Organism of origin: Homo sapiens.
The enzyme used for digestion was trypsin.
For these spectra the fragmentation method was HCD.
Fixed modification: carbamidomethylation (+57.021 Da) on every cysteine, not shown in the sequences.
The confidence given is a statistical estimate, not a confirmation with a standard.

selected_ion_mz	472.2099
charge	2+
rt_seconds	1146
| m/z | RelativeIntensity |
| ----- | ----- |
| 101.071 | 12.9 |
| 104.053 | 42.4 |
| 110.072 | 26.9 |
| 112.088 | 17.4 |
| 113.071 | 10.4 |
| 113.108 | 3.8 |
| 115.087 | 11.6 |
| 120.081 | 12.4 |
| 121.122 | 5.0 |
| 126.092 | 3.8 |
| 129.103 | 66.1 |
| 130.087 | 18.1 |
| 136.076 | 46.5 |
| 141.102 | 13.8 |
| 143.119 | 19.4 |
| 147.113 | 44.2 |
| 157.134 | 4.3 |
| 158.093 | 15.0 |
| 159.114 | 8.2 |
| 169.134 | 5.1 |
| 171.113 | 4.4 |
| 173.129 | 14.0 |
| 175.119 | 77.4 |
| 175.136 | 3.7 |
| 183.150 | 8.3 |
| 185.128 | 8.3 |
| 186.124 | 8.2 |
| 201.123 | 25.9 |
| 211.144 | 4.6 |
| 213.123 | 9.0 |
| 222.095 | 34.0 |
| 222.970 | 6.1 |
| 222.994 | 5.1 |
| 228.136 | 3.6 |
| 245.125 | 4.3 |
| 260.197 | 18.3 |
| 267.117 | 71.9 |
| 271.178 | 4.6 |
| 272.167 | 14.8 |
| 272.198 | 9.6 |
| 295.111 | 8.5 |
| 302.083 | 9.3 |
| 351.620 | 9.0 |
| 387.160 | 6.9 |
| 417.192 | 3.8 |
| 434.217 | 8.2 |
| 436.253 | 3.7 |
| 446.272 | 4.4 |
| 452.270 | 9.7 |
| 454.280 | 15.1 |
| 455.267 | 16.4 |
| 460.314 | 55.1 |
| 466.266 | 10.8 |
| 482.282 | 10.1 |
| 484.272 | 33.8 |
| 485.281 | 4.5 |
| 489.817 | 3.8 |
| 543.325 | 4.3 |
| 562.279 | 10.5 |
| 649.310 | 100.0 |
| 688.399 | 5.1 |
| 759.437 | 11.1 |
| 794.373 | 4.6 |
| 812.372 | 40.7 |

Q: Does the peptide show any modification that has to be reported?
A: No modification to report.

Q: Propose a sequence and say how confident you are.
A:
- MYSQCVR - 98%

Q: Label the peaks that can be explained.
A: immonium Q 101.071, immonium M 104.053, immonium R-17 112.088, immonium Y 136.076, y1-17 158.093, y1 175.119, a2 267.117, b2 295.111, y3-17 417.192, y3 434.217, y4 562.279, y5 649.310, y6 812.372